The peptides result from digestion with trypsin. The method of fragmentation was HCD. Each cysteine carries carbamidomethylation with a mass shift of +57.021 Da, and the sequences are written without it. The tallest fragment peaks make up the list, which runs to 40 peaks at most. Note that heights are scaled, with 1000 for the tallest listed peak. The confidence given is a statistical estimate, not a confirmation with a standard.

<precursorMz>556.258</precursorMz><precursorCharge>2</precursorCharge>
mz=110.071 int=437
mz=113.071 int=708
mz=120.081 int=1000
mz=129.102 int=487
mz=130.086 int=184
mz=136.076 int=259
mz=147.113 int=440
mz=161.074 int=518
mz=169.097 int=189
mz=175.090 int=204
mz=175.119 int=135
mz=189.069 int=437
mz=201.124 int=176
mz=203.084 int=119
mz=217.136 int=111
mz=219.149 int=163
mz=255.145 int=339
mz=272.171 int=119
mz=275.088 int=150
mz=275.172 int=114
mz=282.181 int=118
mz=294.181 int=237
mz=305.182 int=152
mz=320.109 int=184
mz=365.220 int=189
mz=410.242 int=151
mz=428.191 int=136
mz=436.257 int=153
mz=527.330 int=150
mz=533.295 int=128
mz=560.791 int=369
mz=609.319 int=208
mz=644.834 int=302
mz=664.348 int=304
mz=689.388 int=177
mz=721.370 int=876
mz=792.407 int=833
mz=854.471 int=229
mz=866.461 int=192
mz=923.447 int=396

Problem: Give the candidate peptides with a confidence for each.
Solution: GMMAGPMAAFK (secure)

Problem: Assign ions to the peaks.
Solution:
120.081  imm(F)
721.370  y7
792.407  y8
161.074  a2
129.102  y1-H2O
147.113  y1
189.069  b2
923.447  y9
664.348  y6
294.181  y2
175.090  internal-MA-CO
365.220  y3
320.109  b3
130.086  y1-NH3
436.257  y4
203.084  internal-MA
Likely interfering peptide: RLEAELAAHEPAIQGVLDTGK (4+, m/z 555.30): y3 305.182, y5 533.295, y7 689.388, b8 854.471